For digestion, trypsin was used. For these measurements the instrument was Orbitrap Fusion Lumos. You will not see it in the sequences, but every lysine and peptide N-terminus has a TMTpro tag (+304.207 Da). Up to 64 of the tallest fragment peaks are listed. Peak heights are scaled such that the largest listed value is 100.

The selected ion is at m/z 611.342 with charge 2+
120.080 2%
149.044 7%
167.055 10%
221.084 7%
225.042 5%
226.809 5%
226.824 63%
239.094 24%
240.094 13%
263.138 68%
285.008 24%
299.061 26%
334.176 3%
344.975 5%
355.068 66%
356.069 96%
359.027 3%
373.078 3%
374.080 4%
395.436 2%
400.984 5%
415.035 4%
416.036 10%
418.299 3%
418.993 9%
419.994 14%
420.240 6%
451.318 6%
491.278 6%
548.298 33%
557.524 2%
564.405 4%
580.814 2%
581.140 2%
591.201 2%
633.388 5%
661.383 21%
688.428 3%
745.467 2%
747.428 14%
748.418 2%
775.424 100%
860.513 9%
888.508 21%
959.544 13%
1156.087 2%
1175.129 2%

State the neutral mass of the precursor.
From (m/z − 1.00728) × 2 we get 1220.669 Da.

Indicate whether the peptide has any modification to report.
No modification to report.

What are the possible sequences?
DAGLNIAPF [0.99]

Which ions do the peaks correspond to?
| m/z | ion |
|---|---|
| 775.424 | b(5) |
| 263.138 | y(2) |
| 548.298 | b(3) |
| 661.383 | b(4) |
| 888.508 | b(6) |
| 747.428 | a(5) |
| 959.544 | b(7) |
| 860.513 | a(6) |
| 420.240 | b(1) |
| 491.278 | b(2) |
| 633.388 | a(4) |
| 334.176 | y(3) |
| 120.080 | imm. F |